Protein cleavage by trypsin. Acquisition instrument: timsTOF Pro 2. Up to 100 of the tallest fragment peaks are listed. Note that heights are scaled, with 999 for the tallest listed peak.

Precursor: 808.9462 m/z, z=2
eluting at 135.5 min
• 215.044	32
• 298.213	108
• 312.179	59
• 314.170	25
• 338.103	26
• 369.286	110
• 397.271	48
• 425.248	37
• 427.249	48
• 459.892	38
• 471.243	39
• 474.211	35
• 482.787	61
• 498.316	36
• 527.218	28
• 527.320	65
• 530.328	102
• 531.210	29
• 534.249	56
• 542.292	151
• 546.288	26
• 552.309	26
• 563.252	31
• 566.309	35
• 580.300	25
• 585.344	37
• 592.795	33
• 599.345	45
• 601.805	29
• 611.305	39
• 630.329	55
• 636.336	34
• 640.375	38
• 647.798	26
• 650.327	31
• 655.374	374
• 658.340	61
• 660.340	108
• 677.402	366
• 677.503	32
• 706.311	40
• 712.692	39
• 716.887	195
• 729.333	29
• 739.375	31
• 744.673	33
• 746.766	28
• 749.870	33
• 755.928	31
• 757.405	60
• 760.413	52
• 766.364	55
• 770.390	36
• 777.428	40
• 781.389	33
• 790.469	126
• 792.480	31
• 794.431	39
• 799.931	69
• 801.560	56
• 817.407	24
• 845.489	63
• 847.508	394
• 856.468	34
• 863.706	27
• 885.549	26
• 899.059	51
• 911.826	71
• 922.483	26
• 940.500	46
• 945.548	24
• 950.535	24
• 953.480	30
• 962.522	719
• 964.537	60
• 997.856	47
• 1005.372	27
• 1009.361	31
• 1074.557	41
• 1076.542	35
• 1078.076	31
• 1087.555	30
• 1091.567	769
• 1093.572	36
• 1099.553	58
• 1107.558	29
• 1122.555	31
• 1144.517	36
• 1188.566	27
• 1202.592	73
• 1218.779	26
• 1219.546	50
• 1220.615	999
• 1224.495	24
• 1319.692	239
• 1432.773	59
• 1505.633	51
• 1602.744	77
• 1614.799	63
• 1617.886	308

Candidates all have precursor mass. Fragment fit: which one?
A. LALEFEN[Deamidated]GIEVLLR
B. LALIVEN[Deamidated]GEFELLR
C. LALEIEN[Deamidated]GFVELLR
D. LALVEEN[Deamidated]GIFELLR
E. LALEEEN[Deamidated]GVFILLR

D
The matched b and y ions number 6 for A, 9 for B, 8 for C, 17 for D and 6 for E.

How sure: 99%
Assigned peaks:
b3 298.21
int LVEE 471.24
y4 530.33
y9++ 546.29
y10-H2O++ 601.81
b6 655.37
y11++ 660.34
y5 677.40
y12++ 716.89
b7 770.39
y6 790.47
precursor-H2O++ 799.93
y7 847.51
b9-H2O 922.48
b9 940.50
y8 962.52
y9-NH3 1074.56
b10 1087.56
y9 1091.57
y10-H2O 1202.59
y10 1220.62
y11 1319.69
y12 1432.77